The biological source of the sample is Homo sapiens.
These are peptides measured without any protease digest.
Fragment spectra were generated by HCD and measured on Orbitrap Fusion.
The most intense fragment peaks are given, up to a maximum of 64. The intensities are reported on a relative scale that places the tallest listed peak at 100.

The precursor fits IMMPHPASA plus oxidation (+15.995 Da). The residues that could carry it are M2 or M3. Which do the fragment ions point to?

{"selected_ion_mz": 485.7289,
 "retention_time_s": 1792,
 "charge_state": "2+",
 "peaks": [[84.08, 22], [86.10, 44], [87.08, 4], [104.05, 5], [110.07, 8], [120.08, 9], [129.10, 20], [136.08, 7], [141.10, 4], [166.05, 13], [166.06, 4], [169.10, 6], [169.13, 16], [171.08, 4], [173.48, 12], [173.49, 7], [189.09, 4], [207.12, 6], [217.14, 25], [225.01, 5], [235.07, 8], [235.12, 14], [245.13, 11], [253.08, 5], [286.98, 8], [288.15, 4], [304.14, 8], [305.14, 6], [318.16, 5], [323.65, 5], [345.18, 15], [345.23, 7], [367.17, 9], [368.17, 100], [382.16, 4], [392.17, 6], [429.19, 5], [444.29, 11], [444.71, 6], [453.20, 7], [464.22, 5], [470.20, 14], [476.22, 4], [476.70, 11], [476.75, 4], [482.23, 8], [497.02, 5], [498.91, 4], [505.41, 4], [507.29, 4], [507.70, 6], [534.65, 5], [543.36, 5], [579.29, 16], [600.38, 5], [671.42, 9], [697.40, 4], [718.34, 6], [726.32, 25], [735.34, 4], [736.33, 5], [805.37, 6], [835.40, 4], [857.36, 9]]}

The observation of b2 at 245.13 and y7 at 726.32 is consistent with M3 and inconsistent with M2. The modification is placed on M3, which gives IMM[Oxidation]PHPASA.

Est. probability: 0.99
Peak annotations: 345.18: y4; 482.23: y5; 579.29: y6; 726.32: y7; 857.36: y8; 429.19: y8++; 245.13: b2; 392.17: b3; 464.22: y5-H2O; 217.14: a2; 382.16: int(M[Oxidation]PH); 86.10: imm(L/I); 104.05: imm(M); 110.07: imm(H)